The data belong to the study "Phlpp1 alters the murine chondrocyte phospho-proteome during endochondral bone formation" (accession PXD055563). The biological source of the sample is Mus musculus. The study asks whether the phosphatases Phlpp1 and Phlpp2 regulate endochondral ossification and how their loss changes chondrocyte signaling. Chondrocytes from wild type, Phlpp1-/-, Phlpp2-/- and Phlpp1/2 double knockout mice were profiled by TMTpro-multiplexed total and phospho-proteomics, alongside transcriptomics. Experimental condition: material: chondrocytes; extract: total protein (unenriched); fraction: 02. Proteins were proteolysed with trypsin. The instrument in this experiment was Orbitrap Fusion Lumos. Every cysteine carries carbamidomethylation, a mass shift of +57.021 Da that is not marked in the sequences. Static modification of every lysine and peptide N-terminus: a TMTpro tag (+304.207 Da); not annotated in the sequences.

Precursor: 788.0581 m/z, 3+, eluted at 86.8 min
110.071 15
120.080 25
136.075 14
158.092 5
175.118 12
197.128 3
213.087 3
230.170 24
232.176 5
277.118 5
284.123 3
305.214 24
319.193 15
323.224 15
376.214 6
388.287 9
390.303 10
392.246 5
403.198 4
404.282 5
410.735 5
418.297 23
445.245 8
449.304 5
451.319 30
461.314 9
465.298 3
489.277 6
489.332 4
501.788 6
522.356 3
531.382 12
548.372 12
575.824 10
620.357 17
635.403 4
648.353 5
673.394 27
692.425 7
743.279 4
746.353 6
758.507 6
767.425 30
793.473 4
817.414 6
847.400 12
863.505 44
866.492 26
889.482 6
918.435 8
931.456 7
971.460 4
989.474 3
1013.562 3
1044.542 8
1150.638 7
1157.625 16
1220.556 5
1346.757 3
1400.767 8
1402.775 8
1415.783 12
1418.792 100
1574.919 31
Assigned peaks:
mz,ion
120.080,imm F
158.092,y1-NH3
175.118,y1
305.214,tag ion
392.246,b1
620.357,b3
746.353,y8
767.425,b4
847.400,y9
866.492,b5
918.435,y10
971.460,y11-H2O
989.474,y11
1013.562,b6
1220.556,y14
Proposed peptide: SVEFVFESGSAATGGNQASGR
P(correct): 99%
Modifications: only the fixed ones; Chemical formula: C94[13C]7H157N27[15N]2O36; Monoisotopic mass: 2361.1522 Da; Precursor error: +0.1 ppm; Share of listed intensity explained: 24%; Protein's organism: Mus musculus